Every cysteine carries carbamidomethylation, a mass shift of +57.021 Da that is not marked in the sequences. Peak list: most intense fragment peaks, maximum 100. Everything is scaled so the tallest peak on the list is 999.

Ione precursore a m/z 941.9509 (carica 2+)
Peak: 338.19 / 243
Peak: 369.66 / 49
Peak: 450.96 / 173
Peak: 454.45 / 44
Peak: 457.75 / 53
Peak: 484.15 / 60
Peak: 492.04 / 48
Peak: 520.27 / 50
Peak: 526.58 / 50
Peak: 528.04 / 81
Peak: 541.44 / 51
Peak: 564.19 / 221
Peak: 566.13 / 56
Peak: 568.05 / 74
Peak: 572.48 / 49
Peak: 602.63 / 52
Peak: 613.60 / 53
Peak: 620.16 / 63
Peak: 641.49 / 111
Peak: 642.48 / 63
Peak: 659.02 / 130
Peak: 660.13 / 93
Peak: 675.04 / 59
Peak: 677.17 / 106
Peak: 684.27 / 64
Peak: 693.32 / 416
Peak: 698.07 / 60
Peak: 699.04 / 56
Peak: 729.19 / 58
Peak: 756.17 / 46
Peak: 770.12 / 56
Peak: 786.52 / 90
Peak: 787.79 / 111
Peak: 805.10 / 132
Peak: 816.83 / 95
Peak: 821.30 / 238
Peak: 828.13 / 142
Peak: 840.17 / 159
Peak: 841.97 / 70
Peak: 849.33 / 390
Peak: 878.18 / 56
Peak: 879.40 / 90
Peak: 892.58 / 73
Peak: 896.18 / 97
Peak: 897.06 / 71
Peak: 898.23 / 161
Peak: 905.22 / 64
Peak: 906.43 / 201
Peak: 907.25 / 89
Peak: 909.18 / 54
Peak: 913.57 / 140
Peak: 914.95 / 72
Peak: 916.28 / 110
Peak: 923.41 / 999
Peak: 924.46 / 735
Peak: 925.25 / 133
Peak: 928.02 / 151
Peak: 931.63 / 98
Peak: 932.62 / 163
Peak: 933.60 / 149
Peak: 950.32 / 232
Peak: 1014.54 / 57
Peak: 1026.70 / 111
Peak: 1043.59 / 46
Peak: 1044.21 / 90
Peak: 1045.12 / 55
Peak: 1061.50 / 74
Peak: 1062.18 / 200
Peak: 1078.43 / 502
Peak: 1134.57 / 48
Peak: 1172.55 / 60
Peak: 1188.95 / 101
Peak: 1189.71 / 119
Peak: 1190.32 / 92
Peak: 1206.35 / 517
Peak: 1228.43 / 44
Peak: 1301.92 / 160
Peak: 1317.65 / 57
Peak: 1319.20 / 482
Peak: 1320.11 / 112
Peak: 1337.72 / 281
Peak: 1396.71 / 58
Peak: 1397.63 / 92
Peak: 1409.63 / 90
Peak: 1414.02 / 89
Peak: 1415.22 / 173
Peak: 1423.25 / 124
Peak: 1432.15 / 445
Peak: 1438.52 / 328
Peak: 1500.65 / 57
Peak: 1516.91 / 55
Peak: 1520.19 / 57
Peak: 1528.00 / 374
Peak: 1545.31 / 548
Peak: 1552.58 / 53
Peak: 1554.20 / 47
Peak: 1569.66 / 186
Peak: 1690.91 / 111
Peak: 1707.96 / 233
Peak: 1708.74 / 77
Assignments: y2 (338.19), y3 (450.96), b5-H2O (528.04), y4 (564.19), b6-H2O (659.02), b6 (677.17), y5 (693.32), b7 (805.10), y6 (821.30), y13++ (849.33), a8 (905.22), y14++ (906.43), b8-NH3 (916.28), precursor-H2O++ (932.62), y7 (950.32), b9-H2O (1044.21), y8-NH3 (1061.50), b9 (1062.18), y8 (1078.43), b10 (1190.32), y9 (1206.35), b11 (1319.20), b11 isotope (1320.11), y10 (1337.72), y11 (1438.52), b13 (1545.31), y12-NH3 (1552.58), y12 (1569.66)
Sequence: ANQMTMQQEQELLYR
Posterior probability: 99%
Formula: C78H127N23O27S2
Cleavages seen: 13 of 14
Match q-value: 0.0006
Protein's organism: Trichococcus patagoniensis
Precursor neutral mass: 1881.887 Da

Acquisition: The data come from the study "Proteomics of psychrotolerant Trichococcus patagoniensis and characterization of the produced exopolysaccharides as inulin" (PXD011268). Sample: Trichococcus patagoniensis. Sample details: strain: DSM 18806T; material: cells; treatment: growth at 0 °C; extract: French press lysate, in-gel tryptic digest; fraction: gel slice c. Protein cleavage by trypsin. Mass spectrometer: LTQ Orbitrap. Fragmentation method: CID. Expect fragment mass errors of up to 0.5 m/z.